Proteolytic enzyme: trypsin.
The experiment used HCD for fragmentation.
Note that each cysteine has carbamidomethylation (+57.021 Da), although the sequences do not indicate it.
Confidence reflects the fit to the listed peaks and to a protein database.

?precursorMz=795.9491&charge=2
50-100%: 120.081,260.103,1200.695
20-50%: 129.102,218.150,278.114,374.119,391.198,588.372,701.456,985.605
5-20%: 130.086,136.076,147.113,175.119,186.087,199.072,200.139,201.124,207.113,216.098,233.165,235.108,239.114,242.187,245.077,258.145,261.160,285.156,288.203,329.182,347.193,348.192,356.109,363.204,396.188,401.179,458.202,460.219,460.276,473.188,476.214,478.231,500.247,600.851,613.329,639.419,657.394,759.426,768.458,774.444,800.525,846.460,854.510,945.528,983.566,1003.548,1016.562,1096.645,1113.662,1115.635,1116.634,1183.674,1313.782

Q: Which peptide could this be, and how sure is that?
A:
* [Carbamyl]-SFLSQGQVLKLEAK (99%)

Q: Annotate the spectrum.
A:
- b2-H2O, 260.10
- Imm-F, 120.08
- y11, 1200.70
- y9, 985.61
- y1-H2O, 129.10
- b2, 278.11
- b3, 391.20
- y5, 588.37
- y6, 701.46
- y2, 218.15
- y1, 147.11
- y4, 460.28
- y3-H2O, 329.18
- y10, 1113.66
- y1-NH3, 130.09
- y10-NH3, 1096.65
- int GQV, 285.16
- int FLS, 348.19
- y7, 800.53
- y2-NH3, 201.12
- y11++, 600.85
- int SQ, 216.10
- b4, 478.23
- y3, 347.19
- y12, 1313.78
- int FL-CO, 233.17
- b4-H2O, 460.22
- int QG, 186.09
- a3, 363.20
- y12++, 657.39
- y11-NH3, 1183.67
- int LK, 242.19
- int SQGQ, 401.18
- int FL, 261.16
- y2-H2O, 200.14

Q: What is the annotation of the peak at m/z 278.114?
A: mz=278.114; ion=b2; description=the first 2 residues (SF), charge 1+

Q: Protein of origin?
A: ATP synthase peripheral stalk subunit OSCP, mitochondrial (ATP5PO, P48047), residues 163 to 176.